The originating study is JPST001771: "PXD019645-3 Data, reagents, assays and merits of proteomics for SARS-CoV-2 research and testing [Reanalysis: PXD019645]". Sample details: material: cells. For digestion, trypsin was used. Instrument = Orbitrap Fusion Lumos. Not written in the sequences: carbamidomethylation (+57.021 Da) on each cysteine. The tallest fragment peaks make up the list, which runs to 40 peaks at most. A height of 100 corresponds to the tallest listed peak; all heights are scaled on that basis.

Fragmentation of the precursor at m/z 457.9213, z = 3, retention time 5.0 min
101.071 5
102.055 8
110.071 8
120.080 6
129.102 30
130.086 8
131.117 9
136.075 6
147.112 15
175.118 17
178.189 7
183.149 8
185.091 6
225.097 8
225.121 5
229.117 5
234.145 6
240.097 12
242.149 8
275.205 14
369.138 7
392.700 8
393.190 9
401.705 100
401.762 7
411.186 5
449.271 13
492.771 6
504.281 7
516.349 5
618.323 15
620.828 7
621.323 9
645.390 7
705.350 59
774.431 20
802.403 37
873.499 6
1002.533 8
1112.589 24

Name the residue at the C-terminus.
K, lysine.

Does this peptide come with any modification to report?
Negative.

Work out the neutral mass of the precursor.
The neutral mass is 1370.742 Da, from (m/z − 1.00728) × 3.

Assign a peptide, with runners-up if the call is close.
LQQEVEEQLKK - 0.99

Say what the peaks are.
| m/z | ion |
|---|---|
| 101.071 | immonium Q |
| 102.055 | immonium E |
| 129.102 | y1-H2O |
| 130.086 | y1-NH3 |
| 147.112 | y1 |
| 225.121 | b2-NH3 |
| 242.149 | b2 |
| 275.205 | y2 |
| 492.771 | y8-H2O^2 |
| 516.349 | y4 |
| 620.828 | y10-H2O^2 |
| 621.323 | y10-NH3^2 |
| 645.390 | y5 |
| 774.431 | y6 |
| 873.499 | y7 |
| 1002.533 | y8 |
| 1112.589 | y9-H2O |

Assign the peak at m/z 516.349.
That peak, m/z 516.349, is y4: the last 4 residues (QLKK), charge 1+.